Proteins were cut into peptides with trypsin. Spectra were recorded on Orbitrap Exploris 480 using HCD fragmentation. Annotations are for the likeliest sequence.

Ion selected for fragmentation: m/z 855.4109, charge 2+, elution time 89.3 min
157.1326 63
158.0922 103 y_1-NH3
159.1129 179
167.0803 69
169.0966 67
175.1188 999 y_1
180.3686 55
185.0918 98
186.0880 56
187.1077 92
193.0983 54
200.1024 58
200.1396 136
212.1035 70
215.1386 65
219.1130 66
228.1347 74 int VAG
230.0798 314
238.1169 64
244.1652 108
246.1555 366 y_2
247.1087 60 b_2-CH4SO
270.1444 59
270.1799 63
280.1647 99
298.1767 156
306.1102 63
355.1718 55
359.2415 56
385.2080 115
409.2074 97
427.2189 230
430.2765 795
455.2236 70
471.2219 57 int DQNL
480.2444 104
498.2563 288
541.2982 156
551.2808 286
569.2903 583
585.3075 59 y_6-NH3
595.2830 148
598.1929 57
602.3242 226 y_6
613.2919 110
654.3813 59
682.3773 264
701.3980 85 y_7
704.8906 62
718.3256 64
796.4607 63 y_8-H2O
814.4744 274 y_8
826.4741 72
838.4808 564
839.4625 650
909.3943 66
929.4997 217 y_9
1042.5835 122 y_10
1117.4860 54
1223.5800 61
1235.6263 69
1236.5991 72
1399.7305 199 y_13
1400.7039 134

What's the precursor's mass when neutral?
1708.807 Da, i.e. (m/z − 1.00728) × 2.

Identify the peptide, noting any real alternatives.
{"YM[+15.9949]DQNLDLVAGIDAR": "almost certain, 99%"}

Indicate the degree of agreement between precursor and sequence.
theoretical_mz=855.4118; error=-1.0 ppm.

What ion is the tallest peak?
m/z 175.1188 is due to y_1, that is, the last residue (R), charge 1+.